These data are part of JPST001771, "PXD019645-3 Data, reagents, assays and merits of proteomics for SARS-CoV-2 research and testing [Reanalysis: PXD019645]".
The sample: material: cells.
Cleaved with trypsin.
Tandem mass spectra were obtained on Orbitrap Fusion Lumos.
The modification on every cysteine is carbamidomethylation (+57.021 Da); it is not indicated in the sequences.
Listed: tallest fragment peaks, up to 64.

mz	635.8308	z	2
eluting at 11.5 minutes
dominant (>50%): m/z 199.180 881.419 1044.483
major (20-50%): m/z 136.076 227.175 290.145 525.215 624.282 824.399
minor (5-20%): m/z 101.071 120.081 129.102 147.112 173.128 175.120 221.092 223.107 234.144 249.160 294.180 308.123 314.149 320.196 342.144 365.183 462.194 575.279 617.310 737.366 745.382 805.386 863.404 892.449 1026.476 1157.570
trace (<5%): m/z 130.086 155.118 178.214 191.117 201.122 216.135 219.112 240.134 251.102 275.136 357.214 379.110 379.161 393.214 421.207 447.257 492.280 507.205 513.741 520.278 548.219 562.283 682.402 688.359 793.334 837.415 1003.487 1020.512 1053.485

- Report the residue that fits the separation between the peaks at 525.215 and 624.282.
  A gap of 99.067 fits valine (V), residue mass 99.068.

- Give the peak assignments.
  129.102 y1-18, 130.086 y1-17, 136.076 immonium Y, 147.112 y1, 173.128 SL-28 internal, 199.180 a2, 201.122 SL internal, 216.135 y2-18, 221.092 YG internal, 227.175 b2, 234.144 y2, 308.123 YGS internal, 357.214 GSLV internal, 365.183 y3, 379.110 CMS internal, 421.207 LYGS internal, 447.257 b4, 507.205 y4-18, 513.741 y9-18^2, 525.215 y4, 624.282 y5, 737.366 y6, 824.399 y7, 863.404 y8-18, 881.419 y8, 1026.476 y9-18, 1044.483 y9, 1157.570 y10

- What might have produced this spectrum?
  #1 LLYGSLVCMSK (prob. 0.99)

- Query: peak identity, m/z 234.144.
  m/z 234.144 = y2; the last 2 residues (SK), charge 1+.